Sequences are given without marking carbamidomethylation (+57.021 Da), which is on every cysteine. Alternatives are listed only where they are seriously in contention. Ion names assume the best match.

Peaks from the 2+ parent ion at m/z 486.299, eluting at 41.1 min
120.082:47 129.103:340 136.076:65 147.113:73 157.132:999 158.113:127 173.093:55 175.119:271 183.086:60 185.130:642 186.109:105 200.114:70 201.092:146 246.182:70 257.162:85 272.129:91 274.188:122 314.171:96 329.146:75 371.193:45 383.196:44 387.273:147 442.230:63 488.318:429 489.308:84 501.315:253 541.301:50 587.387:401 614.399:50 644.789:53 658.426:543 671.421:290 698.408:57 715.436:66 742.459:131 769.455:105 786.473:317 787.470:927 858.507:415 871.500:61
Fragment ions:
ion	m/z
a2	157.132
y1	175.119
b2	185.130
y2-NH3	257.162
y2	274.188
b3	314.171
int. AEAV	371.193
y3	387.273
y4	488.318
y5	587.387
y6	658.426
b7	698.408
y7-H2O	769.455
y7	787.470
y8	858.507
Proposed peptide: LAEAVTLVR
P(correct): 99%
Other possibilities: -
Modifications: none; Formula: C43H78N12O13; Matched intensity: 65%; Backbone bonds with an ion: 8 of 8; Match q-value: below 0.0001; Neutral mass: 970.583 Da; Residues whose order the peaks leave open: none
Apparently also in the isolation window: GVNADQEAGINIVR/3 at m/z 485.92, with y4 501.315, y5 614.399, y6 671.421, y7 742.459, y8 871.500

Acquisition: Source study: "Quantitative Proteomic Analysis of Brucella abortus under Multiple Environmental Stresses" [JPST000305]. Sample: Brucella abortus. The sample: strain: 104-M; material: cells. Digested with trypsin. Mass spectrometer used: Q Exactive.